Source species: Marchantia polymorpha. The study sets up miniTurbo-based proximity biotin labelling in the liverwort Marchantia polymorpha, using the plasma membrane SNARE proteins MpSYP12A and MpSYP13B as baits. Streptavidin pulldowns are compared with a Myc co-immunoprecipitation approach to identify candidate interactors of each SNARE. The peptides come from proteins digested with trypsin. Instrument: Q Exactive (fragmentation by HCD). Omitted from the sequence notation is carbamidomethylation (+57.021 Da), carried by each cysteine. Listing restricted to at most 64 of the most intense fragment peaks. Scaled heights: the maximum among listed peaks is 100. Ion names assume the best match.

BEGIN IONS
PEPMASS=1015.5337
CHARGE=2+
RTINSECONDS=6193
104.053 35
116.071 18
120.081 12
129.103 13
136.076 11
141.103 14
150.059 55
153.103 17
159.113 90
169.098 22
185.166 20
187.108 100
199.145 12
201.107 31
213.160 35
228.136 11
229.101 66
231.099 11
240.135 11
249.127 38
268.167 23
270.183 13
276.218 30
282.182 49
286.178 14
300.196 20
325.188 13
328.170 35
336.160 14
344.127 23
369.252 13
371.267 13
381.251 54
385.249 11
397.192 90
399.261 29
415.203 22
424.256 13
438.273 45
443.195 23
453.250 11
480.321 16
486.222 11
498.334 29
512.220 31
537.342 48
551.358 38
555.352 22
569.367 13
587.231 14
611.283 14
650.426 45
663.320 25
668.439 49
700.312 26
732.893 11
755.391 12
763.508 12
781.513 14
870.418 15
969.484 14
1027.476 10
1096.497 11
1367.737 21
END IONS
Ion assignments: [(104.053, "immonium M"), (150.059, "y1"), (185.166, "a2"), (213.160, "b2"), (249.127, "y2"), (268.167, "internal SVV-H2O"), (270.183, "internal VGI"), (282.182, "b3-H2O"), (286.178, "internal SVV"), (300.196, "b3"), (328.170, "internal PMV"), (336.160, "y3"), (344.127, "internal DPM"), (369.252, "internal VVGI"), (371.267, "a4"), (381.251, "b4-H2O"), (399.261, "b4"), (415.203, "internal PMVS"), (443.195, "internal VDPM"), (480.321, "b5-H2O"), (486.222, "internal LQDE"), (498.334, "b5"), (537.342, "b6-H2O"), (555.352, "b6"), (650.426, "b7-H2O"), (663.320, "y6"), (668.439, "b7"), (763.508, "b8-H2O"), (781.513, "b8"), (1367.737, "b13")]
First choice: VLSVVGILQDEVDPMVSVM (confidence 99%)
Molecular formula: C89H152N20O29S2
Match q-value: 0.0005
Source protein: AAA+ ATPase domain-containing protein (AXG93_1952s1040, A0A176WL91)
Location: 160-178
Species: Marchantia polymorpha
Neutral mass: 2029.053 Da
Termini: one end was not made by the enzyme
Residues whose order the peaks leave open: V1-L2, Q9-D13, P14-V16